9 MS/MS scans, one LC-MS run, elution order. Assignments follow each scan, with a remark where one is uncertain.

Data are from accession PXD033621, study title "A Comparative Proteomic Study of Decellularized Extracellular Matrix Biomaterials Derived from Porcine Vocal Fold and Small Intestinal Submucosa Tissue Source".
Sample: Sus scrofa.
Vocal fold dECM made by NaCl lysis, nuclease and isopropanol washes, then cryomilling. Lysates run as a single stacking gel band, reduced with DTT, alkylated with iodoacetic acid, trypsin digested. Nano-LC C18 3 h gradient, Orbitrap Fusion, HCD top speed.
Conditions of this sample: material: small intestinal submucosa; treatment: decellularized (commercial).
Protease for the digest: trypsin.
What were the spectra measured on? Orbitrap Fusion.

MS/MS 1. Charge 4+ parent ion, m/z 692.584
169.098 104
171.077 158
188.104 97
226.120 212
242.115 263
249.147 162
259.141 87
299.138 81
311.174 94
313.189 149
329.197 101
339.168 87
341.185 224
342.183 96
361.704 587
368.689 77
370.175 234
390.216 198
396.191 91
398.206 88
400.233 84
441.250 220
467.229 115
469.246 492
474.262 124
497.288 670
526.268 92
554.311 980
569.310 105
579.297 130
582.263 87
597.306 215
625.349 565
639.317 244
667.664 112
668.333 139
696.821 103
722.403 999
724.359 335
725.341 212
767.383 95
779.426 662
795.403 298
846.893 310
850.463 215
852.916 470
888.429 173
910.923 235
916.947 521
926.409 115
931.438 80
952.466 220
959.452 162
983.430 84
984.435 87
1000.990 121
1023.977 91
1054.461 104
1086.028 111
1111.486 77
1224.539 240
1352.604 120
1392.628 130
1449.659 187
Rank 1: not identified
Measured neutral mass: 2766.307 Da

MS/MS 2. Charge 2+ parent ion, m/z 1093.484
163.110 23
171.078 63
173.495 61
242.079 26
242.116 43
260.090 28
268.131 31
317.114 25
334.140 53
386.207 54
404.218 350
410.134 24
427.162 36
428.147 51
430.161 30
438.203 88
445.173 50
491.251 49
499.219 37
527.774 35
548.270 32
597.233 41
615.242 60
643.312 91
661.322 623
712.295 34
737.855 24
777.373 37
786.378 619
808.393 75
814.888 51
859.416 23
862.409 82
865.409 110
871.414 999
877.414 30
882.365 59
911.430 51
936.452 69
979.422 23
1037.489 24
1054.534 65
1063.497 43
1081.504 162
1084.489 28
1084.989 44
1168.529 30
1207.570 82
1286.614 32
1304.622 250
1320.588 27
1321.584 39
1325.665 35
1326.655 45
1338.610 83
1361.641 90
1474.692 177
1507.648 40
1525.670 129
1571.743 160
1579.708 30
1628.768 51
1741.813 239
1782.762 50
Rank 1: unknown
Measured neutral mass: 2184.953 Da

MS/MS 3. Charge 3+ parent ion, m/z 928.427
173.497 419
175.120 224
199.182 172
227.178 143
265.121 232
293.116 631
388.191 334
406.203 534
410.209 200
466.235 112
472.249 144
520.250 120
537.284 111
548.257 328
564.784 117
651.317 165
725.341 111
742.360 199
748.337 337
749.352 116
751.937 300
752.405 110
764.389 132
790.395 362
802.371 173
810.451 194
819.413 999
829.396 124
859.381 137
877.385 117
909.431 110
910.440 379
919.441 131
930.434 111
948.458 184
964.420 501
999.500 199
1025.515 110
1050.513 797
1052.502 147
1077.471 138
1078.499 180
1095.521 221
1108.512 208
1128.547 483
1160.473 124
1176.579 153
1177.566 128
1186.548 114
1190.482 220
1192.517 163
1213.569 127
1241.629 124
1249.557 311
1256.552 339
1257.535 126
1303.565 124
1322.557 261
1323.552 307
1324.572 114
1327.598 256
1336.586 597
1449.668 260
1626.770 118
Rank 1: AYHEQLSVAEITNAC(cm)FEPANQM(diox)VK
Posterior probability: 40%
Not ruled out: something else, 60%
Measured neutral mass: 2782.259 Da
Peak assignments: 410.209 = y7^2, 520.250 = y4-NH3, 537.284 = y4, 564.784 = b10^2, 651.317 = y5, 725.341 = b6-NH3, 742.360 = b6, 764.389 = b14^2, 819.413 = y7, 829.396 = b7, 909.431 = b16-H2O^2, 910.440 = b8-H2O, 930.434 = y8-H2O, 948.458 = y8, 999.500 = b9, 1078.499 = y9-NH3, 1095.521 = y9, 1128.547 = b10, 1241.629 = b11, 1256.552 = y10

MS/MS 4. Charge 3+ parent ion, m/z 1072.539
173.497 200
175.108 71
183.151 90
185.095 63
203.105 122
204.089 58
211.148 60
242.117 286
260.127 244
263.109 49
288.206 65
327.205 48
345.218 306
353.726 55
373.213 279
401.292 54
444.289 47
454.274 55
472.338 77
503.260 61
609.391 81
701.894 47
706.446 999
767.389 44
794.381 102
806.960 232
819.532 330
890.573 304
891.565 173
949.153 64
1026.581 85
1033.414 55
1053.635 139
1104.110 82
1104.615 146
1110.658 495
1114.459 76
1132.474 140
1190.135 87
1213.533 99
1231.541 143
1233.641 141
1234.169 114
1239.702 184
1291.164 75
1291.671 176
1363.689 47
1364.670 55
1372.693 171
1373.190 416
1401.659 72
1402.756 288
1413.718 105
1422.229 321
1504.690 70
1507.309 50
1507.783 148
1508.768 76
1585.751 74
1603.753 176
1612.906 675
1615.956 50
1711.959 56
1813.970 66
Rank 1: not identified
Measured neutral mass: 3214.595 Da

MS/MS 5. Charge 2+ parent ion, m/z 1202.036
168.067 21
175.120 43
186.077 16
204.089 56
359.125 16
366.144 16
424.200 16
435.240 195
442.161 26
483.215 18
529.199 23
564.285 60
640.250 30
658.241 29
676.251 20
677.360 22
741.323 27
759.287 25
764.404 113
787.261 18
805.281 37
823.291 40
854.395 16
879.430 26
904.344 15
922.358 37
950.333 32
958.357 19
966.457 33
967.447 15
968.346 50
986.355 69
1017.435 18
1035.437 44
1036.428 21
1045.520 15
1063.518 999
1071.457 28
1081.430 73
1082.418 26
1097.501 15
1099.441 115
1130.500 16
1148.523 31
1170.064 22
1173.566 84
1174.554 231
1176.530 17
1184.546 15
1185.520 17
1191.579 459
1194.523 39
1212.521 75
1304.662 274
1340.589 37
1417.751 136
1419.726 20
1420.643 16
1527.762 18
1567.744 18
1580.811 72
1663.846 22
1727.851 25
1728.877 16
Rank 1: N(deam)GGETSEM(ox)YLIQPSDSIEPYR
Posterior probability: 98%
Modified residues: deamidation on N1 and oxidation on M8; Explained intensity: 86%; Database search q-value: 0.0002; Measured neutral mass: 2402.057 Da
Peak assignments: 175.120 = y1, 359.125 = b4, 435.240 = y3, 442.161 = b5-H2O, 529.199 = b6-H2O, 564.285 = y4, 658.241 = b7-H2O, 676.251 = b7, 759.287 = b8-CH4SO, 764.404 = y6, 805.281 = b8-H2O, 823.291 = b8, 879.430 = y7, 922.358 = b9-CH4SO, 958.357 = a9, 966.457 = y8, 968.346 = b9-H2O, 986.355 = b9, 1035.437 = b10-CH4SO, 1045.520 = y9-H2O, 1063.518 = y9, 1081.430 = b10-H2O, 1082.418 = b10-NH3, 1099.441 = b10, 1148.523 = b11-CH4SO, 1173.566 = y10-H2O, 1174.554 = y10-NH3, 1191.579 = y10, 1194.523 = b11-H2O, 1212.521 = b11, 1304.662 = y11, 1340.589 = b12, 1417.751 = y12, 1580.811 = y13, 1663.846 = y14-CH4SO, 1727.851 = y14

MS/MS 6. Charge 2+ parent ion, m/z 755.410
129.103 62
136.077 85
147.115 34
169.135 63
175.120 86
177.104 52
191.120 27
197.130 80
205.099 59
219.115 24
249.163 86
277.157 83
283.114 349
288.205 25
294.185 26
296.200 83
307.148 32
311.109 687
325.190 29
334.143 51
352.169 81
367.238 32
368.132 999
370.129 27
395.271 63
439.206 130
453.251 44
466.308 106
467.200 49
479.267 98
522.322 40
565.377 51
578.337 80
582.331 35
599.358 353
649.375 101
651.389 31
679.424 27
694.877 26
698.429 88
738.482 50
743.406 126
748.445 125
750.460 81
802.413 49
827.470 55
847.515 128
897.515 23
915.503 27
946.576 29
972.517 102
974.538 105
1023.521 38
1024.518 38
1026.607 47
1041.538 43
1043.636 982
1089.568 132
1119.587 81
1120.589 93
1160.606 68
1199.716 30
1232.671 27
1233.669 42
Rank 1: M(diox)FGVPVVVAVNAFK
Posterior probability: 85%
Not ruled out: something else, 15%
Modified residues: dioxidation on M1; Explained intensity: 66%; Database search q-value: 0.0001; Measured neutral mass: 1508.805 Da
Peak assignments: 129.103 = y1-H2O, 147.115 = y1, 169.135 = internal VP-CO, 177.104 = internal FG-CO, 191.120 = internal AF-CO, 197.130 = internal VP, 205.099 = internal FG, 219.115 = internal AF, 277.157 = y2-NH3, 283.114 = a2, 294.185 = y2, 296.200 = internal VPV, 311.109 = b2, 368.132 = b3, 395.271 = internal VPVV, 439.206 = a4, 466.308 = internal PVVVA, 467.200 = b4, 479.267 = y4, 522.322 = y10^2, 565.377 = internal PVVVAV, 578.337 = y5, 649.375 = y6, 748.445 = y7, 847.515 = y8, 946.576 = y9, 1026.607 = y10-NH3, 1043.636 = y10

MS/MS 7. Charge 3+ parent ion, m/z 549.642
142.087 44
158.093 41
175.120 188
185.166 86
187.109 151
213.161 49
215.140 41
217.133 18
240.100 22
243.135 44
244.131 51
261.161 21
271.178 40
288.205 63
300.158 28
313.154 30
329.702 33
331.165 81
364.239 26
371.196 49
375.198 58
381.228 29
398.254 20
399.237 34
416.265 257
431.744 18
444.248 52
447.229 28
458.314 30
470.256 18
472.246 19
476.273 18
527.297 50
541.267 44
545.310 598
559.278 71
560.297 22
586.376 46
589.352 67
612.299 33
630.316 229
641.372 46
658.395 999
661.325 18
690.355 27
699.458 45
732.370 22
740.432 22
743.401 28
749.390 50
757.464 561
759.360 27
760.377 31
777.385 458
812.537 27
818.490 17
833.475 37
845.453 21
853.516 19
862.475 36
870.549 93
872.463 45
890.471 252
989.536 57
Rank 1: SGK(cm)LDAFLVLEQLR
Posterior probability: 70%
Not ruled out: something else, 30%
Measured neutral mass: 1645.904 Da
Peak assignments: 158.093 = y1-NH3, 175.120 = y1, 185.166 = internal LV-CO, 213.161 = internal LV, 215.140 = internal LE-CO, 243.135 = internal LE, 244.131 = internal GK(cm), 261.161 = internal FL, 271.178 = y2-NH3, 288.205 = y2, 300.158 = internal LDA, 313.154 = b3-H2O, 329.702 = y5^2, 331.165 = b3, 371.196 = internal LEQ, 398.254 = y3-H2O, 399.237 = y3-NH3, 416.265 = y3, 444.248 = b4, 447.229 = internal LDAF, 472.246 = internal GK(cm)LD, 527.297 = y4-H2O, 541.267 = b5-H2O, 545.310 = y4, 559.278 = b5, 612.299 = b6-H2O, 630.316 = b6, 641.372 = y5-NH3, 658.395 = y5, 740.432 = y6-NH3, 749.390 = a7, 757.464 = y6, 777.385 = b7, 853.516 = y7-NH3, 862.475 = a8, 870.549 = y7, 872.463 = b8-H2O, 890.471 = b8, 989.536 = b9

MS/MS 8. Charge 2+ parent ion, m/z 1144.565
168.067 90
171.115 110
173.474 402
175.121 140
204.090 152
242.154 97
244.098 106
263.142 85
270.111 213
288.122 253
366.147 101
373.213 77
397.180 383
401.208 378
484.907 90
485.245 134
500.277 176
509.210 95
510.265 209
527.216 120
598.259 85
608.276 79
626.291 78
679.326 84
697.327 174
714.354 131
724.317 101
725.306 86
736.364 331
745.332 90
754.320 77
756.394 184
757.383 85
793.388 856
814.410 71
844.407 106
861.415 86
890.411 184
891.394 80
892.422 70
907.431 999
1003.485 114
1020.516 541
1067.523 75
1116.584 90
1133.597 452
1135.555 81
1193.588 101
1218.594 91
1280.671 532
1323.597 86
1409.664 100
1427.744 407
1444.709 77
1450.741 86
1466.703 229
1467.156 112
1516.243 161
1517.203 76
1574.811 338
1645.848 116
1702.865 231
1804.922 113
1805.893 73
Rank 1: AVANETGAFFFLINGPEIM(diox)SK
Posterior probability: 90%
Modified residues: dioxidation on M19; Explained intensity: 61%; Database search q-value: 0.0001; Measured neutral mass: 2287.115 Da
Peak assignments: 171.115 = b2, 242.154 = b3, 244.098 = internal NE, 270.111 = internal ETG-H2O, 288.122 = internal ETG, 397.180 = y3, 485.245 = b5, 510.265 = y4, 626.291 = b7-NH3, 697.327 = b8-NH3, 714.354 = b8, 736.364 = y6, 793.388 = y7, 861.415 = b9, 890.411 = y8-NH3, 907.431 = y8, 1003.485 = y9-NH3, 1020.516 = y9, 1116.584 = y10-NH3, 1133.597 = y10, 1280.671 = y11, 1427.744 = y12, 1574.811 = y13, 1645.848 = y14, 1702.865 = y15

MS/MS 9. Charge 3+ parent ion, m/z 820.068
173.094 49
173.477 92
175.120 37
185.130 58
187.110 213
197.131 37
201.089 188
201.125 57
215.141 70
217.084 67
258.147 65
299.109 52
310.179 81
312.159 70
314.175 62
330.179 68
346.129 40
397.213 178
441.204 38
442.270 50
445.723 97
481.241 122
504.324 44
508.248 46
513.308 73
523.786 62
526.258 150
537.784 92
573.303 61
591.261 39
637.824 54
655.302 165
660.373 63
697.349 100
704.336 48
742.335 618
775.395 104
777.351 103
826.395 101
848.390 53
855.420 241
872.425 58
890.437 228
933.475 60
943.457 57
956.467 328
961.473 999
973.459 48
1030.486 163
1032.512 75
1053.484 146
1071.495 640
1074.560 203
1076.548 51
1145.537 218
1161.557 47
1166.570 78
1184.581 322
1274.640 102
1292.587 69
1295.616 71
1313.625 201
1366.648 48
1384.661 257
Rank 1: LAK(cm)AAFDDAIAELDTLSEESYK
Posterior probability: 75%
Not ruled out: something else, 25%
Measured neutral mass: 2457.182 Da
Peak assignments: 173.094 = internal AE-CO, 185.130 = b2, 197.131 = internal TL-H2O, 201.089 = internal AE, 201.125 = internal LS, 215.141 = internal TL, 217.084 = internal DT, 258.147 = internal AK(cm), 310.179 = y2, 314.175 = internal IAE, 346.129 = internal SEE, 397.213 = y3, 442.270 = b4, 445.723 = b8^2, 481.241 = b9^2, 508.248 = y4-H2O, 513.308 = b5, 526.258 = y4, 537.784 = b10^2, 573.303 = b11^2, 637.824 = b12^2, 655.302 = y5, 660.373 = b6, 742.335 = y6, 855.420 = y7, 872.425 = b8-H2O, 890.437 = b8, 933.475 = a9, 943.457 = b9-H2O, 956.467 = y8, 961.473 = b9, 973.459 = y17^2, 1053.484 = y9-H2O, 1071.495 = y9, 1074.560 = b10, 1166.570 = y10-H2O, 1184.581 = y10, 1274.640 = b12, 1295.616 = y11-H2O, 1313.625 = y11, 1366.648 = y12-H2O, 1384.661 = y12